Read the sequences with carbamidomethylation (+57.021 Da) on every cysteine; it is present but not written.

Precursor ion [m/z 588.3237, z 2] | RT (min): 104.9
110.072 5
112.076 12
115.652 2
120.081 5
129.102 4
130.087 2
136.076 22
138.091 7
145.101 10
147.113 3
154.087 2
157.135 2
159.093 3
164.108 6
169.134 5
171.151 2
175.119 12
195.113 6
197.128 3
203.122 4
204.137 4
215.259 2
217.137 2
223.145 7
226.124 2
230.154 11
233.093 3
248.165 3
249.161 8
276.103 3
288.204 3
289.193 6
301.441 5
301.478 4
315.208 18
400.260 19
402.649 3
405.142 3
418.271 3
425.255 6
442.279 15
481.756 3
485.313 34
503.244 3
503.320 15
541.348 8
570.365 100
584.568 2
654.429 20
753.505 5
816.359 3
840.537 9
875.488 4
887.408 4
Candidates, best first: {"GDYSVLVPGLR": 0.99}
PTMs: none
Elemental formula: C53H86N14O16
Monoisotopic mass: 1174.6346 Da
Error: -1.5 ppm
Observed mass: 1174.633 Da
Fragment annotation: 136.076 (Y immonium) | 175.119 (y1) | 288.204 (y2) | 405.142 (b4-H2O) | 425.255 (y4-NH3) | 442.279 (y4) | 541.348 (y5) | 654.429 (y6) | 753.505 (y7) | 840.537 (y8)

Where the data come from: The sample was sourced from Sus scrofa domesticus. The proteins underwent trypsin digestion. The fragmentation method was HCD, and the measurements were made on Q Exactive HF.